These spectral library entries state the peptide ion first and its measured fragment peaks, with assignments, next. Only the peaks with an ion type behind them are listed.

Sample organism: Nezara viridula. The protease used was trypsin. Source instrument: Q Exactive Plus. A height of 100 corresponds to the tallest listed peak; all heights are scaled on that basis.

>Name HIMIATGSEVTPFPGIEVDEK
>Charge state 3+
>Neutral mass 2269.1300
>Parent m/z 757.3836
| Ion m/z | intensity | Annotation |
| --- | --- | --- |
| 171.111 | 2 | int(GI) |
| 199.070 | 11 | int(SE-18) |
| 201.122 | 9 | int(VT) |
| 217.082 | 2 | int(SE) |
| 217.133 | 28 | int(PF-28) |
| 223.154 | 18 | a2 |
| 245.128 | 18 | int(PF) |
| 251.150 | 23 | b2 |
| 258.144 | 7 | y2-18 |
| 276.156 | 12 | y2 |
| 325.178 | 2 | b6-18^2 |
| 334.183 | 2 | b6^2 |
| 353.689 | 4 | b7-18^2 |
| 364.180 | 8 | b3-18 |
| 382.189 | 6 | b3 |
| 391.182 | 3 | y3 |
| 397.205 | 21 | b8-18^2 |
| 443.729 | 25 | y8^2 |
| 461.724 | 17 | b9-18^2 |
| 470.727 | 3 | b9^2 |
| 490.248 | 7 | y4 |
| 495.272 | 12 | b4 |
| 511.256 | 4 | b10-18^2 |
| 517.261 | 6 | y9^2 |
| 520.264 | 3 | b10^2 |
| 561.784 | 4 | b11-18^2 |
| 565.788 | 7 | y10^2 |
| 566.308 | 25 | b5 |
| 570.789 | 23 | b11^2 |
| 611.302 | 20 | int(PGIEVD) |
| 616.311 | 10 | y11^2 |
| 619.290 | 11 | y5 |
| 641.328 | 6 | int(PFPGIE) |
| 649.352 | 2 | b6-18 |
| 667.356 | 9 | b6 |
| 706.366 | 4 | b7-18 |
| 724.381 | 15 | b7 |
| 732.372 | 2 | y6 |
| 789.395 | 10 | y7 |
| 793.400 | 16 | b8-18 |
| 811.408 | 14 | b8 |
| 868.436 | 3 | y8-18 |
| 886.450 | 98 | y8 |
| 912.462 | 4 | a9 |
| 922.443 | 24 | b9-18 |
| 940.454 | 62 | b9 |
| 1033.526 | 13 | y9 |
| 1039.521 | 21 | b10 |
| 1112.564 | 3 | y10-18 |
| 1122.563 | 12 | b11-18 |
| 1130.570 | 100 | y10 |
| 1140.563 | 14 | b11 |
| 1231.618 | 20 | y11 |
$$$$
Conf.: 0.99

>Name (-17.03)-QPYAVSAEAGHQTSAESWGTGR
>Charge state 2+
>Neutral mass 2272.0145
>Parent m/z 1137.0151
| Ion m/z | intensity | Annotation |
| --- | --- | --- |
| 175.119 | 4 | y1 |
| 232.141 | 9 | y2 |
| 333.188 | 5 | y3 |
| 344.160 | 14 | a3 |
| 372.155 | 27 | b3 |
| 390.210 | 31 | y4 |
| 415.196 | 11 | a4 |
| 443.192 | 100 | b4 |
| 514.266 | 30 | a5 |
| 542.261 | 74 | b5 |
| 576.293 | 17 | y5 |
| 611.283 | 14 | b6-18 |
| 629.292 | 18 | b6 |
| 658.807 | 8 | y12^2 |
| 663.321 | 33 | y6 |
| 682.319 | 13 | b7-18 |
| 722.837 | 8 | y14^2 |
| 792.363 | 14 | y7 |
| 822.874 | 15 | y16^2 |
| 829.373 | 10 | b8 |
| 863.400 | 15 | y8 |
| 866.391 | 21 | y17^2 |
| 866.888 | 32 | y17^2 13C |
| 915.922 | 13 | y18^2 |
| 950.433 | 31 | y9 |
| 1033.473 | 10 | y10-18 |
| 1051.482 | 41 | y10 |
| 1066.499 | 10 | a11 |
| 1094.486 | 19 | b11 |
| 1128.008 | 42 | prec-18^2 |
| 1128.512 | 69 | prec-17^2 |
| 1162.515 | 4 | y11-17 |
| 1179.537 | 40 | y11 |
| 1222.551 | 20 | b12 |
| 1316.596 | 25 | y12 |
| 1323.605 | 11 | b13 |
| 1373.614 | 41 | y13 |
| 1444.662 | 50 | y14 |
| 1481.663 | 4 | b15 |
| 1573.702 | 30 | y15 |
| 1610.711 | 5 | b16 |
| 1644.729 | 23 | y16 |
| 1697.741 | 4 | b17 |
| 1731.772 | 60 | y17 |
| 1830.834 | 13 | y18 |
| 1866.808 | 4 | b18-17 |
| 1884.847 | 4 | y19-17 |
$$$$
Conf.: 0.99

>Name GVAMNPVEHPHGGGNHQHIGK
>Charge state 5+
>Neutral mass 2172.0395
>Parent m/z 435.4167
| Ion m/z | intensity | Annotation |
| --- | --- | --- |
| 157.098 | 49 | b2 |
| 169.134 | 36 | int(PV-28) |
| 175.090 | 93 | int(AM-28) |
| 186.123 | 11 | y2-18 |
| 197.129 | 16 | int(PV) |
| 203.085 | 41 | int(AM) |
| 204.135 | 38 | y2 |
| 228.135 | 13 | b3 |
| 235.120 | 34 | int(HP) |
| 246.091 | 20 | int(MN) |
| 249.099 | 22 | int(EH-18) |
| 267.109 | 28 | int(EH) |
| 317.128 | 13 | int(AMN) |
| 317.219 | 25 | y3 |
| 326.171 | 14 | int(PVE) |
| 366.179 | 9 | int(VEH) |
| 413.543 | 12 | y12^3 |
| 413.878 | 15 | y12^3 13C |
| 454.279 | 21 | y4 |
| 463.231 | 18 | int(PVEH) |
| 502.244 | 10 | y14^3 |
| 502.756 | 19 | y10^2 |
| 535.270 | 19 | y15^3 |
| 567.618 | 100 | y16^3 |
| 571.286 | 29 | y11^2 |
| 576.276 | 15 | b11-18^2 |
| 582.339 | 10 | y5 |
| 605.634 | 10 | y17^3 |
| 611.303 | 23 | y12-17^2 |
| 619.812 | 77 | y12^2 |
| 688.347 | 16 | y13^2 |
| 743.856 | 26 | y14-18^2 |
| 752.864 | 32 | y14^2 |
| 802.398 | 19 | y15^2 |
| 850.919 | 10 | y16^2 |
| 1004.504 | 23 | y10 |
| 1141.553 | 9 | y11 |
$$$$
Conf.: 0.99

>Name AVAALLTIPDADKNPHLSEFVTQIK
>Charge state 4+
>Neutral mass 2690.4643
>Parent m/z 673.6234
| Ion m/z | intensity | Annotation |
| --- | --- | --- |
| 185.128 | 5 | int(AL) |
| 187.143 | 18 | int(LT-28) |
| 197.128 | 11 | int(LT-18) |
| 199.179 | 7 | int(LL-28) |
| 211.144 | 6 | int(IP) |
| 215.138 | 9 | int(LT) |
| 227.174 | 5 | int(LL) |
| 242.149 | 28 | b3 |
| 256.165 | 23 | int(AAL) |
| 260.196 | 4 | y2 |
| 285.192 | 4 | a4 |
| 310.212 | 15 | int(LLT-18) |
| 313.186 | 13 | b4 |
| 328.223 | 9 | int(LLT) |
| 369.249 | 5 | int(AALL) |
| 398.274 | 4 | a5 |
| 399.150 | 6 | int(PDAD) |
| 399.259 | 6 | int(ALLT) |
| 426.273 | 8 | b5 |
| 489.305 | 8 | y4 |
| 527.246 | 7 | int(PDADK) |
| 647.001 | 45 | y17^3 |
| 684.694 | 4 | y18^3 |
| 735.441 | 5 | y6 |
| 756.073 | 6 | y20^3 |
| 770.927 | 8 | y13^2 |
| 841.125 | 4 | y23^3 |
| 863.960 | 11 | y15^2 |
| 921.476 | 4 | y16^2 |
| 921.979 | 6 | y16^2 13C |
| 951.515 | 18 | y8 |
| 960.993 | 5 | y17-18^2 |
| 961.486 | 8 | y17-17^2 |
| 969.998 | 100 | y17^2 |
| 1026.546 | 9 | y18^2 |
| 1064.599 | 8 | y9 |
| 1077.066 | 17 | y19^2 |
| 1201.656 | 4 | y10 |
| 1298.704 | 24 | y11 |
| 1412.749 | 6 | y12 |
$$$$
Conf.: 0.99

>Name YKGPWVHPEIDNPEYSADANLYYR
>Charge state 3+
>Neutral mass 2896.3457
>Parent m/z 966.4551
| Ion m/z | intensity | Annotation |
| --- | --- | --- |
| 199.108 | 7 | int(PE-28) |
| 227.102 | 30 | int(PE) |
| 275.140 | 6 | b2-17 |
| 292.165 | 21 | b2 |
| 338.182 | 10 | y2 |
| 390.167 | 10 | int(PEY) |
| 455.213 | 7 | int(PEID) |
| 501.244 | 16 | y3 |
| 547.776 | 6 | b9^2 |
| 569.258 | 10 | int(PEIDN) |
| 614.330 | 7 | y4 |
| 661.830 | 9 | b11^2 |
| 710.341 | 7 | b12-17^2 |
| 718.848 | 21 | b12^2 |
| 719.351 | 21 | b12^2 13C |
| 722.338 | 8 | y12-18^2 |
| 728.373 | 14 | y5 |
| 731.334 | 23 | y12^2 |
| 731.837 | 26 | y12^2 13C |
| 767.376 | 11 | b13^2 |
| 799.408 | 41 | y6 |
| 823.391 | 8 | b14-17^2 |
| 831.898 | 39 | b14^2 |
| 840.451 | 6 | a7 |
| 868.444 | 47 | b7 |
| 904.923 | 6 | b15-17^2 |
| 913.433 | 13 | b15^2 |
| 913.930 | 20 | b15^2 13C |
| 914.434 | 59 | y7 |
| 948.443 | 7 | b16-17^2 |
| 956.940 | 11 | b16^2 |
| 960.786 | 8 | prec-17^3 |
| 985.473 | 47 | y8 |
| 1015.462 | 17 | y17^2 |
| 1072.505 | 100 | y9 |
| 1083.989 | 12 | y18^2 |
| 1094.556 | 6 | b9 |
| 1207.627 | 6 | b10 |
| 1235.568 | 96 | y10 |
| 1303.609 | 21 | y22^2 |
| 1322.648 | 12 | b11 |
| 1346.607 | 6 | y11-18 |
| 1364.607 | 16 | y11 |
| 1419.672 | 8 | b12-17 |
| 1436.691 | 40 | b12 |
| 1461.665 | 41 | y12 |
| 1575.712 | 11 | y13 |
| 1662.805 | 7 | b14 |
| 1690.740 | 7 | y14 |
| 2029.887 | 10 | y17 |
$$$$
Conf.: 0.99

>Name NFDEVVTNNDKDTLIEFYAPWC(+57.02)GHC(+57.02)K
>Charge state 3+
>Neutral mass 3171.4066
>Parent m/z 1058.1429
| Ion m/z | intensity | Annotation |
| --- | --- | --- |
| 234.123 | 22 | a2 |
| 245.076 | 6 | int(DE) |
| 262.118 | 21 | b2 |
| 307.143 | 8 | y2 |
| 311.141 | 5 | int(FY) |
| 344.146 | 9 | int(DEV) |
| 377.144 | 10 | b3 |
| 472.697 | 19 | y7^2 |
| 489.163 | 3 | b4-17 |
| 501.224 | 10 | y4 |
| 506.187 | 24 | b4 |
| 508.215 | 8 | y8^2 |
| 587.251 | 6 | b5-18 |
| 605.255 | 21 | b5 |
| 638.252 | 7 | int(PWC(+57.02)GH) |
| 661.254 | 12 | y5 |
| 704.324 | 13 | b6 |
| 737.831 | 6 | b13-18^2 |
| 738.329 | 9 | b13-18^2 13C |
| 746.832 | 10 | b13^2 |
| 794.366 | 7 | b14-18^2 |
| 803.368 | 5 | b14^2 |
| 803.874 | 8 | b14^2 13C |
| 847.338 | 7 | y6 |
| 944.385 | 100 | y7 |
| 1015.419 | 44 | y8 |
| 1178.484 | 30 | y9 |
| 1235.057 | 8 | y20^2 |
| 1284.592 | 12 | y21^2 |
| 1325.556 | 25 | y10 |
| 1454.597 | 27 | y11 |
| 1492.652 | 9 | b13 |
| 1567.693 | 8 | y12 |
| 1605.730 | 10 | b14 |
$$$$
Conf.: 0.99